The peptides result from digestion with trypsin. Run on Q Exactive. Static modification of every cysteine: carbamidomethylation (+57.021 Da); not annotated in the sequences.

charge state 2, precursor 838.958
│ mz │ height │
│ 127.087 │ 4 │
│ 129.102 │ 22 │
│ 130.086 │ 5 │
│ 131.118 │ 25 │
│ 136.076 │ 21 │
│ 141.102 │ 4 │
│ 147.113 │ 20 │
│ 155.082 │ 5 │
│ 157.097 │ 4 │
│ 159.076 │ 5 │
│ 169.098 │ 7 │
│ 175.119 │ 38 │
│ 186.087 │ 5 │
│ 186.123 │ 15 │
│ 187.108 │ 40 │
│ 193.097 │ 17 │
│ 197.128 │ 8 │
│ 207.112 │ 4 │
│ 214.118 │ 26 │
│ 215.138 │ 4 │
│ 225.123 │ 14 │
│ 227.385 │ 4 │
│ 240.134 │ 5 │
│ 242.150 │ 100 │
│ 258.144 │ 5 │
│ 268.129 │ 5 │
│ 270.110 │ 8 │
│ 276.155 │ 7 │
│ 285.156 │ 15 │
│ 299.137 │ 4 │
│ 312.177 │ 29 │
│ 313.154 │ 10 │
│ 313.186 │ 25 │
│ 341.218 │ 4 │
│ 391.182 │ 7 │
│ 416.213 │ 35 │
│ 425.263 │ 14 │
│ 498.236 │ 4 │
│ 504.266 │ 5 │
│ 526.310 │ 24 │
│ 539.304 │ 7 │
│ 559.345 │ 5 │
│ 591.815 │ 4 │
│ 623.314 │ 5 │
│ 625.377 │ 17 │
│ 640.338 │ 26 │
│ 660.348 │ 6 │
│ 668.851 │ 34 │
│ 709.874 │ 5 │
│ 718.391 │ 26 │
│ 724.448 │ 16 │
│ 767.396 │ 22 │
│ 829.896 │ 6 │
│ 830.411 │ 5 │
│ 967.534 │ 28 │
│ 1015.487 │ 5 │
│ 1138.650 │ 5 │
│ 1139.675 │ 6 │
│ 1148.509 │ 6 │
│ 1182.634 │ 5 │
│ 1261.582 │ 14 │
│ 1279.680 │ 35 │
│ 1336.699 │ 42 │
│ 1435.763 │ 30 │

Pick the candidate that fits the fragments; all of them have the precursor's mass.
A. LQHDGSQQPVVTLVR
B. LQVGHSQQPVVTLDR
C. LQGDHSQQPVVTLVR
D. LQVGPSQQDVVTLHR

D, namely LQVGPSQQDVVTLHR. b and y ions that find a matching peak: 4 for A, 9 for B, 4 for C and 17 for D.

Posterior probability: 99%
Marked peaks:
127.087 → int(GP-CO)
129.102 → int(VG-CO)
155.082 → int(GP)
157.097 → int(VG)
175.119 → y1
197.128 → int(TL-H2O)
215.138 → int(TL)
225.123 → b2-NH3
242.150 → b2
285.156 → int(QVG)
312.177 → y2
313.154 → int(PSQ)
341.218 → b3
425.263 → y3
526.310 → y4
591.815 → y10++
625.377 → y5
640.338 → y11++
660.348 → y12-NH3++
668.851 → y12++
709.874 → y13-NH3++
718.391 → y13++
724.448 → y6
967.534 → y8
1182.634 → y10
1279.680 → y11
1336.699 → y12
1435.763 → y13